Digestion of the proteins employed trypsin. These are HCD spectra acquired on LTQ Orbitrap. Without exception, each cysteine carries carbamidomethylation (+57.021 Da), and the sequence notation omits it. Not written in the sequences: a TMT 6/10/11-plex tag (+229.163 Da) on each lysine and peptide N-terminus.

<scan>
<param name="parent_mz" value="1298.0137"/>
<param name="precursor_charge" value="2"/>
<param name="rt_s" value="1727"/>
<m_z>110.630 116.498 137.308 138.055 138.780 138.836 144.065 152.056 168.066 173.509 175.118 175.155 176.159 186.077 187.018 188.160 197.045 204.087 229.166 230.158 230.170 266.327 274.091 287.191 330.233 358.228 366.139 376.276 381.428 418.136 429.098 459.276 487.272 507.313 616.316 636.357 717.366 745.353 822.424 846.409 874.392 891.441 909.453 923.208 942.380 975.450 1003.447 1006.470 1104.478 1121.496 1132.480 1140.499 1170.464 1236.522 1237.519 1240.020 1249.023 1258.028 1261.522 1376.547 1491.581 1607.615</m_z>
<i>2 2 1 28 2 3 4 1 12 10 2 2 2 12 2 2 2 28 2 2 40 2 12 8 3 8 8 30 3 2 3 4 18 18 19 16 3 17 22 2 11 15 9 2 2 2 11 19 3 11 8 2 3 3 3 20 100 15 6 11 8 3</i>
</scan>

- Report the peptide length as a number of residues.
  18 residues in total.

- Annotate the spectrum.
  376.276: y1 +K; 507.313: y2 +M; 636.357: y3 +E; 822.424: y5 +GE; 287.191: b1 +G; 358.228: b2 +A; 487.272: b3 +E; 616.316: b4 +E; 745.353: b5 +E; 874.392: b6 +E; 1003.447: b7 +E; 1132.480: b8 +E; 1261.522: b9 +E; 1376.547: b10 +D; 1491.581: b11 +D; 891.441: y6-H3PO4; 1006.470: y7-H3PO4; 1121.496: y8-H3PO4; 1236.522: y9-H3PO4; 330.233: a2; 459.276: a3; 975.450: a7; 1249.023: p-H3PO4^2; 230.170: intact tag; 1237.519: y9-H3PO4 isotope

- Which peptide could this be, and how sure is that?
  GAEEEEEEEDDDS(ph)GEEMK, probability 99%

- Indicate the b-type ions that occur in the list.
  b1, b2, b3, b4, b5, b6, b7, b8, b9, b10 and b11.

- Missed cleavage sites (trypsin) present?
  The peptide contains none.